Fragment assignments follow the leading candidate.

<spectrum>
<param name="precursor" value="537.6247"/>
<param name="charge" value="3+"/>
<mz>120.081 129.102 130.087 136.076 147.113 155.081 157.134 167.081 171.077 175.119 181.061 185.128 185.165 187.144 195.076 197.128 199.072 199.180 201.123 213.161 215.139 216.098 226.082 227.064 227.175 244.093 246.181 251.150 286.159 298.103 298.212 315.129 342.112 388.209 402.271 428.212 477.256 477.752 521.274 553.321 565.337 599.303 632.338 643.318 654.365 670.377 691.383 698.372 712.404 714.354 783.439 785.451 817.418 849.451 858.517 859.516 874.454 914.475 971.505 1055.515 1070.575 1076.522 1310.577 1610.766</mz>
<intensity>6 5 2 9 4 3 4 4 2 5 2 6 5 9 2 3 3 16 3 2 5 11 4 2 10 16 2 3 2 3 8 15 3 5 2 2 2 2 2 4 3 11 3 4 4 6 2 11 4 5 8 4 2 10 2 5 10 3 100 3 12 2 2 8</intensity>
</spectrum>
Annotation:
mz,ion
175.12,y1
553.32,y4
654.37,y5
874.45,y7
971.51,y8
1070.58,y9
244.09,b2
315.13,b3
428.21,b4
477.26,y8-H2O^2
226.08,b2-H2O
227.06,b2-NH3
298.10,b3-NH3
216.10,a2
155.08,int PG
157.13,int AL-CO
185.13,int AL
185.17,int IV-CO
197.13,int VP
199.18,int LI-CO
213.16,int IV
227.18,int LI
251.15,int HL
298.21,int ALI
136.08,Y immonium
ID: NEALIVPGYTHLQR
How sure: 99%
Runners-up: none close
Mods: none
Error: -3.3 ppm
Share of listed intensity explained: 61%
Cleavages seen: 9 of 13
Precursor neutral mass: 1609.852 Da
Residues whose order the peaks leave open: N1-E2, G8-Y9, H11-Q13

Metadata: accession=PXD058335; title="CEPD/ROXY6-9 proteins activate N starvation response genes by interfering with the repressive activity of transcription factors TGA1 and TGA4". The sample was sourced from Arabidopsis thaliana. Sample details: strain: Col-0; material: root; treatment: biotin 150 µM, 1 h; extract: streptavidin pull-down of biotinylated proteins. Digestion protease: trypsin. The instrument used was Q Exactive HF. Multiply charged fragments may be listed at their singly charged m/z, since the data were charge-deconvoluted.